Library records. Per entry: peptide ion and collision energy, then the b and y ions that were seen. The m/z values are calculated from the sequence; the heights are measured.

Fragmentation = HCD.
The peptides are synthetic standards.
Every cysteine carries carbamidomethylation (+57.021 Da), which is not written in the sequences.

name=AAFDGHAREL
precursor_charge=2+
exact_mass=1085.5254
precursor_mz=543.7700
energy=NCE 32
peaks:
• (132.102,10) (y1)
• (143.081,17) (b2)
• (313.174,16) (y5++)
• (341.685,13) (y6++)
• (399.199,34) (y7++)
• (417.246,12) (y3)
• (472.733,53) (y8++)
• (488.283,25) (y4)
• (682.363,49) (y6)
• (797.390,100) (y7)
• (944.458,32) (y8)

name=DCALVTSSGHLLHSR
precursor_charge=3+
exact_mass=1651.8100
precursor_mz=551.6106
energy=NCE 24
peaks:
• (175.119,2) (y1)
• (262.151,1) (y2)
• (276.065,24) (b2)
• (347.102,26) (b3)
• (399.210,2) (y3)
• (453.749,3) (y8++)
• (460.186,13) (b4)
• (497.265,8) (y9++)
• (512.294,2) (y4)
• (547.789,51) (y10++)
• (559.254,5) (b5)
• (597.323,76) (y11++)
• (625.378,2) (y5)
• (653.865,63) (y12++)
• (689.383,100) (y13++)
• (819.458,1) (y7)
• (993.522,2) (y9)
• (1094.570,2) (y10)

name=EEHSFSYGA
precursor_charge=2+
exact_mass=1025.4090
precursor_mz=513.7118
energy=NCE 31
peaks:
• (147.076,100) (y2)
• (310.140,10) (y3)
• (396.151,22) (b3)
• (483.183,22) (b4)
• (630.252,14) (b5)
• (717.284,33) (b6)
• (880.347,8) (b7)
• (937.369,9) (b8)

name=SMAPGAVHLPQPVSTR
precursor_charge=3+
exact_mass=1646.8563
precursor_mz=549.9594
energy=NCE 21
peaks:
• (219.080,27) (b2)
• (280.164,1) (y5++)
• (290.117,20) (b3)
• (363.199,1) (y3)
• (387.170,1) (b4)
• (392.719,3) (y7++)
• (432.723,1) (b9++)
• (449.261,1) (y8++)
• (517.791,1) (y9++)
• (545.279,2) (b11++)
• (559.320,4) (y5)
• (567.325,1) (y10++)
• (602.844,1) (y11++)
• (631.354,6) (y12++)
• (679.881,100) (y13++)
• (687.378,1) (y6)
• (715.399,51) (y14++)
• (780.919,1) (y15++)
• (784.431,4) (y7)
• (864.440,1) (b9)
• (897.515,1) (y8)
• (1034.574,1) (y9)

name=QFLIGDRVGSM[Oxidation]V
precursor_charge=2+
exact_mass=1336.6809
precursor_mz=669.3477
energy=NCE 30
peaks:
• (265.122,8) (y2)
• (276.134,45) (b2)
• (352.154,3) (y3)
• (389.218,51) (b3)
• (409.175,3) (y4)
• (475.242,5) (y9++)
• (502.302,3) (b4)
• (508.244,3) (y5)
• (531.784,1) (y10++)
• (537.291,1) (b10++)
• (559.324,1) (b5)
• (605.318,1) (y11++)
• (610.808,8) (b11++)
• (664.345,10) (y6)
• (779.372,8) (y7)
• (830.452,2) (b7)
• (836.393,100) (y8)
• (929.520,2) (b8)
• (949.477,51) (y9)
• (986.542,1) (b9)
• (1062.561,35) (y10)
• (1073.574,2) (b10)
• (1209.630,4) (y11)

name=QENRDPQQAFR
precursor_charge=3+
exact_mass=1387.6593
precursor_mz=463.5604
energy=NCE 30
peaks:
• (175.119,28) (y1)
• (322.187,20) (y2)
• (370.670,4) (b6++)
• (373.701,17) (y6++)
• (393.224,63) (y3)
• (509.265,10) (y8++)
• (521.283,100) (y4)
• (528.253,4) (b4)
• (566.286,58) (y9++)
• (630.808,31) (y10++)
• (643.279,10) (b5)
• (649.342,17) (y5)
• (740.332,15) (b6)
• (746.394,52) (y6)

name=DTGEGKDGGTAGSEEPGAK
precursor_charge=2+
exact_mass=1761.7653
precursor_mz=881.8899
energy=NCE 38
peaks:
• (147.113,8) (y1)
• (217.082,6) (b2)
• (218.150,9) (y2)
• (274.103,3) (b3)
• (275.171,12) (y3)
• (372.224,100) (y4)
• (403.146,4) (b4)
• (460.167,2) (b5)
• (501.267,7) (y5)
• (588.262,4) (b6)
• (630.309,3) (y6)
• (652.310,3) (y14++)
• (680.821,6) (y15++)
• (703.289,7) (b7)
• (717.341,4) (y7)
• (745.342,1) (y16++)
• (760.311,2) (b8)
• (773.853,3) (y17++)
• (774.363,11) (y8)
• (817.332,1) (b9)
• (824.376,3) (y18++)
• (845.400,6) (y9)
• (918.380,2) (b10)
• (946.448,4) (y10)
• (989.417,6) (b11)
• (1003.469,4) (y11)
• (1046.438,2) (b12)
• (1060.491,12) (y12)
• (1133.471,1) (b13)
• (1175.517,12) (y13)
• (1262.513,1) (b14)
• (1303.612,1) (y14)
• (1360.634,2) (y15)
• (1391.556,2) (b15)

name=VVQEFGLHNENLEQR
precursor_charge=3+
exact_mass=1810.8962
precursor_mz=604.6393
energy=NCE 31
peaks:
• (175.119,23) (y1)
• (199.144,83) (b2)
• (273.156,1) (y4++)
• (303.178,70) (y2)
• (327.203,18) (b3)
• (432.220,32) (y3)
• (456.245,6) (b4)
• (520.249,96) (y8++)
• (545.304,18) (y4)
• (576.791,14) (y9++)
• (577.285,8) (b10++)
• (605.302,64) (y10++)
• (659.347,35) (y5)
• (678.836,100) (y11++)
• (743.358,60) (y12++)
• (788.390,31) (y6)
• (807.387,63) (y13++)
• (856.921,31) (y14++)
• (902.433,84) (y7)
• (1039.492,56) (y8)
• (1152.576,7) (y9)
• (1153.564,4) (b10)
• (1209.597,17) (y10)
• (1356.666,10) (y11)
• (1485.708,2) (y12)

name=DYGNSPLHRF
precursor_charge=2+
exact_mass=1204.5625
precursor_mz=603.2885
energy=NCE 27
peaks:
• (166.086,6) (y1)
• (279.098,30) (b2)
• (322.187,27) (y2)
• (335.195,8) (y5++)
• (336.119,15) (b3)
• (378.711,6) (y6++)
• (435.733,8) (y7++)
• (450.162,12) (b4)
• (459.246,23) (y3)
• (464.243,55) (y8++)
• (520.749,24) (b9++)
• (537.194,20) (b5)
• (545.775,52) (y9++)
• (572.330,7) (y4)
• (669.383,100) (y5)
• (747.331,4) (b7)
• (756.415,48) (y6)
• (870.458,19) (y7)
• (884.390,10) (b8)
• (927.480,78) (y8)

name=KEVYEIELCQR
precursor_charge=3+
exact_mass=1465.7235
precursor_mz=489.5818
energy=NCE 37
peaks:
• (175.119,30) (y1)
• (232.108,5) (y3++)
• (258.145,15) (b2)
• (260.642,1) (b4++)
• (288.650,5) (y4++)
• (303.178,25) (y2)
• (325.163,1) (b5++)
• (353.171,1) (y5++)
• (357.213,22) (b3)
• (463.208,93) (y3)
• (520.277,20) (b4)
• (576.292,100) (y4)
• (605.300,1) (y9++)
• (649.319,45) (b5)
• (705.335,68) (y5)
• (762.403,12) (b6)
• (818.419,8) (y6)
• (891.446,4) (b7)
• (947.461,1) (y7)
• (1004.530,1) (b8)

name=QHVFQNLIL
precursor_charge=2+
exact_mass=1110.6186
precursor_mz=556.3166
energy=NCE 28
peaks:
• (132.102,15) (y1)
• (245.186,48) (y2)
• (266.125,4) (b2)
• (320.664,9) (b5++)
• (365.193,6) (b3)
• (377.685,33) (b6++)
• (434.227,22) (b7++)
• (512.262,5) (b4)
• (640.320,12) (b5)
• (754.363,82) (b6)
• (867.447,100) (b7)
• (980.531,9) (b8)

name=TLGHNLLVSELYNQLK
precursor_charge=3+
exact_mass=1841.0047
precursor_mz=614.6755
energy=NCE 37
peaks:
• (147.113,17) (y1)
• (215.139,12) (b2)
• (260.197,20) (y2)
• (262.135,3) (b5++)
• (272.160,1) (b3)
• (318.677,9) (b6++)
• (333.184,2) (y5++)
• (375.219,5) (b7++)
• (388.255,16) (y3)
• (389.727,2) (y6++)
• (409.219,13) (b4)
• (424.753,2) (b8++)
• (502.298,52) (y4)
• (523.262,37) (b5)
• (547.298,3) (y9++)
• (636.346,100) (b6)
• (660.382,2) (y11++)
• (665.362,82) (y5)
• (717.404,3) (y12++)
• (749.430,63) (b7)
• (778.446,44) (y6)
• (848.499,12) (b8)
• (907.488,14) (y7)
• (935.531,3) (b9)
• (994.520,36) (y8)
• (1064.573,5) (b10)
• (1093.589,7) (y9)
• (1177.658,1) (b11)
• (1206.673,1) (y10)

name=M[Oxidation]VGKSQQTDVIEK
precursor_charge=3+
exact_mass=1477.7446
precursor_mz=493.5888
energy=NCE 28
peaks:
• (147.113,14) (y1)
• (244.658,1) (y4++)
• (247.111,9) (b2)
• (276.155,12) (y2)
• (302.171,1) (y5++)
• (304.133,1) (b3)
• (324.163,2) (b6++)
• (352.695,1) (y6++)
• (388.192,2) (b7++)
• (389.239,8) (y3)
• (416.724,1) (y7++)
• (432.228,1) (b4)
• (438.716,2) (b8++)
• (480.753,1) (y8++)
• (488.308,9) (y4)
• (496.229,8) (b9++)
• (519.260,1) (b5)
• (524.269,1) (y9++)
• (545.763,4) (b10++)
• (588.317,3) (y10++)
• (602.306,1) (b11++)
• (603.335,14) (y5)
• (616.828,100) (y11++)
• (647.318,4) (b6)
• (666.362,22) (y12++)
• (704.383,21) (y6)
• (775.377,3) (b7)
• (832.441,6) (y7)
• (960.500,1) (y8)
• (991.451,1) (b9)
• (1047.532,6) (y9)
• (1090.520,1) (b10)

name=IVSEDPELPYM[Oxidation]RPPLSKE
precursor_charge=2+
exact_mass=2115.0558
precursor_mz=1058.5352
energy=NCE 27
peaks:
• (213.160,19) (b2)
• (276.155,6) (y2)
• (300.192,6) (b3)
• (363.187,9) (y3)
• (429.234,3) (b4)
• (544.261,33) (b5)
• (573.324,1) (y5)
• (617.318,6) (y10++)
• (641.314,2) (b6)
• (670.377,18) (y6)
• (673.860,7) (y11++)
• (738.382,1) (y12++)
• (770.357,20) (b7)
• (786.908,100) (y13++)
• (826.478,8) (y7)
• (844.422,10) (y14++)
• (877.445,2) (b15++)
• (883.441,29) (b8)
• (908.943,4) (y15++)
• (920.961,7) (b16++)
• (952.459,23) (y16++)
• (973.514,4) (y8)
• (980.494,1) (b9)
• (985.009,2) (b17++)
• (1001.993,4) (y17++)
• (1136.577,3) (y9)
• (1143.557,1) (b10)
• (1233.630,69) (y10)
• (1290.592,1) (b11)
• (1346.714,7) (y11)
• (1446.693,4) (b12)
• (1475.756,1) (y12)
• (1572.809,20) (y13)
• (1687.836,3) (y14)
• (1753.883,1) (b15)
• (1840.915,1) (b16)
• (1903.911,1) (y16)